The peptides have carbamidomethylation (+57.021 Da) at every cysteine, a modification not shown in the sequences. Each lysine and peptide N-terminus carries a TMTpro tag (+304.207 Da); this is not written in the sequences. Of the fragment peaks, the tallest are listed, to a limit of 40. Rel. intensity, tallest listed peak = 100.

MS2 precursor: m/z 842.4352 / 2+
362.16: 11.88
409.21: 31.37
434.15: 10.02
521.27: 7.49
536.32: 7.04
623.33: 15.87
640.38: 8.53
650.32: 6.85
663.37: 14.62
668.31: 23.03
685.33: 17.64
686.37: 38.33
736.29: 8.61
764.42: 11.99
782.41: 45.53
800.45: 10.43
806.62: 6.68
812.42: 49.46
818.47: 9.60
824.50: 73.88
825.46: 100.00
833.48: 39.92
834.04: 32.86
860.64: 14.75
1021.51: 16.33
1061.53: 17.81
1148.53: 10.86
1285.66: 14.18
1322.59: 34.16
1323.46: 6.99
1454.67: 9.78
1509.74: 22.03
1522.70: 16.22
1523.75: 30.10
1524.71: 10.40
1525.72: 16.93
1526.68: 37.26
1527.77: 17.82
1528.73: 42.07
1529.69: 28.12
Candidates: {"GPGFGNNISHSHR": "firm, 99%"}
PTMs: only the fixed ones; Precursor error: -0.2 ppm; Intensity explained: 24%; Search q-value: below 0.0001; Protein: Large ribosomal subunit protein bL28 (rpmB, A0A291QH45); Position in protein: 11-23; Protein's organism: Streptomyces formicae; Residues the ladder does not order: P2-F4, G5-N7, S11-H12
Fragment ions: 536.32 y4, 623.33 y5, 736.29 y6, 1021.51 y9, 1322.59 y12, 362.16 b1, 663.37 b4, 1061.53 b8, 1148.53 b9, 1285.66 b10, 1509.74 b12, 806.62 a6, 833.48 precursor-H2O^2+, 1323.46 y12 13C

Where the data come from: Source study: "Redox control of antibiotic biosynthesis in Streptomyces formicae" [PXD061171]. Species of origin: Streptomyces formicae. The sample: material: whole-cell biomass; medium: SFM agar; time: 5 days growth. Proteolytic enzyme: trypsin. Data were collected with CID fragmentation on Orbitrap Eclipse. Low-resolution MS/MS; allow 0.5 m/z on fragment masses.